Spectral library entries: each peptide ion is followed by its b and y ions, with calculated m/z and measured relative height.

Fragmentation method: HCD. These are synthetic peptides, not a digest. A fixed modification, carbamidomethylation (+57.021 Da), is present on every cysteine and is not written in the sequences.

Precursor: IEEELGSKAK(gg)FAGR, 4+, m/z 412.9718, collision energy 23
[225.627]=10 y4++ | [232.140]=70 y2 | [243.134]=170 b2 | [303.178]=110 y3 | [326.854]=20 y8+++ | [345.861]=30 y9+++ | [346.696]=10 y5++ | [372.177]=80 b3
[382.214]=20 y6++ | [383.556]=30 y10+++ | [400.547]=10 b10+++ | [446.262]=70 y7++ | [450.246]=110 y4 | [489.778]=360 y8++ | [501.219]=280 b4 | [518.288]=999 y9++
[574.830]=150 y10++ | [639.352]=60 y11++ | [692.384]=20 y5 | [763.421]=30 y6

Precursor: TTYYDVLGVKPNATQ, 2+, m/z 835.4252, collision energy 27
[147.076]=300 y1 | [203.103]=160 b2 | [248.124]=280 y2 | [319.161]=30 y3 | [366.166]=240 b3 | [529.229]=60 b4 | [530.257]=609 y5 | [644.256]=240 b5
[658.352]=749 y6 | [734.378]=20 y13++ | [743.325]=180 b6 | [757.420]=160 y7 | [814.442]=999 y8 | [856.409]=80 b7 | [913.430]=70 b8 | [927.526]=629 y9
[1012.499]=70 b9 | [1026.594]=150 y10 | [1141.621]=230 y11 | [1304.684]=180 y12 | [1351.689]=10 b12 | [1422.726]=40 b13 | [1467.748]=60 y13 | [1523.774]=50 b14

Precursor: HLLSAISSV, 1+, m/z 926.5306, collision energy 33
[205.118]=10 y2 | [251.150]=999 b2 | [292.150]=20 y3 | [364.234]=340 b3 | [405.234]=10 y4 | [451.266]=150 b4 | [522.303]=519 b5 | [635.388]=270 b6
[676.388]=20 y7 | [722.420]=80 b7 | [809.452]=30 b8

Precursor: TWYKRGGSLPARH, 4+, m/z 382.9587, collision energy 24
[156.077]=60 y1 | [240.638]=370 y4++ | [288.134]=130 b2 | [312.178]=30 y2 | [360.212]=30 y10+++ | [383.215]=999 y3 | [414.567]=410 y11+++ | [458.586]=60 b12+++
[468.738]=60 b8++ | [475.768]=10 y9++ | [476.593]=170 y12+++ | [480.268]=470 y4 | [525.280]=70 b9++ | [539.815]=50 y10++ | [621.347]=50 y11++

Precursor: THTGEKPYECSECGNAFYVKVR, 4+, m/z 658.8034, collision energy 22
[239.114]=333 b2 | [664.414]=166 y5 | [765.017]=166 y19+++ | [798.700]=999 y20+++